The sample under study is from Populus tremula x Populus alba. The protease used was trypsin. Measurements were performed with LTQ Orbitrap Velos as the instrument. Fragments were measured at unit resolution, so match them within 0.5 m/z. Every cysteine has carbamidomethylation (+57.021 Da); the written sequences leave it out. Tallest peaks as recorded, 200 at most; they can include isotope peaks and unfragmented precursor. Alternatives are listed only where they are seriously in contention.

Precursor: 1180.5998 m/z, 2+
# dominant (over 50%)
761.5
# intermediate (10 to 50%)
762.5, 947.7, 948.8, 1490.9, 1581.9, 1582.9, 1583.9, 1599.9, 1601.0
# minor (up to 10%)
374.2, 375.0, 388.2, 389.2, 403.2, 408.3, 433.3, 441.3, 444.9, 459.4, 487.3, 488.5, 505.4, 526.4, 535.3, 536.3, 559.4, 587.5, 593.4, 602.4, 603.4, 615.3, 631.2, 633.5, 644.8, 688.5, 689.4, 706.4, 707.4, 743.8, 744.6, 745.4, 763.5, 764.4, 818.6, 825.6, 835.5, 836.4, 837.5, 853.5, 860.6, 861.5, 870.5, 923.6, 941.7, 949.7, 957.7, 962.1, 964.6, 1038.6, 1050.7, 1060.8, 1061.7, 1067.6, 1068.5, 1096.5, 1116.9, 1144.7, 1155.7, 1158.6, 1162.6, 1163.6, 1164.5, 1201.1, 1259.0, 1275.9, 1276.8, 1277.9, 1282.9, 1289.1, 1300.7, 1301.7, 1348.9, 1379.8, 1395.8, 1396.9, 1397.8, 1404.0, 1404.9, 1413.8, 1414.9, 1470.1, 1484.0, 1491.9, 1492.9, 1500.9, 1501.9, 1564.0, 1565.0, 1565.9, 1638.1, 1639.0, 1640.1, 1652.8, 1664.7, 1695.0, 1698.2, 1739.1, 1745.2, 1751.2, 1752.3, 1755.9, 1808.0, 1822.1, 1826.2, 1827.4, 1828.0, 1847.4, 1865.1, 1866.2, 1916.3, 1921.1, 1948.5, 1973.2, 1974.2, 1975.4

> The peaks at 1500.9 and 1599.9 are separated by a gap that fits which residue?
The gap amounts to 99.0; the matching residue is valine (V) at residue mass 99.1.

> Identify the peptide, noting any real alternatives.
SFFNNLFSQSQLSVPEFLQK
Probability: 99%
Next best: n/a

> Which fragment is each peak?
535.3 is y4; 761.5 is y6; 860.6 is y7; 947.7 is y8; 1060.8 is y9; 1275.9 is y11; 1490.9 is y13; 1300.7 is b11; 1413.8 is b12; 1500.9 is b13; 1599.9 is b14; 853.5 is b7-NH3; 1067.6 is b9-H2O; 1068.5 is b9-NH3; 1395.8 is b12-H2O; 1581.9 is b14-H2O; 1144.7 is a10; 536.3 is y4 iso1; 762.5 is y6 iso1; 861.5 is y7 iso1; 1061.7 is y9 iso1; 1301.7 is b11 iso1; 1396.9 is b12-H2O iso1; 1414.9 is b12 iso1; 1491.9 is y13 iso1; 1501.9 is b13 iso1; 1601.0 is b14 iso1

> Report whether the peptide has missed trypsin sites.
Zero missed sites.

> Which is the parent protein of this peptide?
NAD(P)-binding domain-containing protein (POPTR_001G244800, A9PH50, Populus trichocarpa), residues 238 to 257 (other genes whose proteins hold it: 1).

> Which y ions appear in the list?
y4, y6, y7, y8, y9, y11 and y13.

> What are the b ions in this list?
b11, b12, b13 and b14.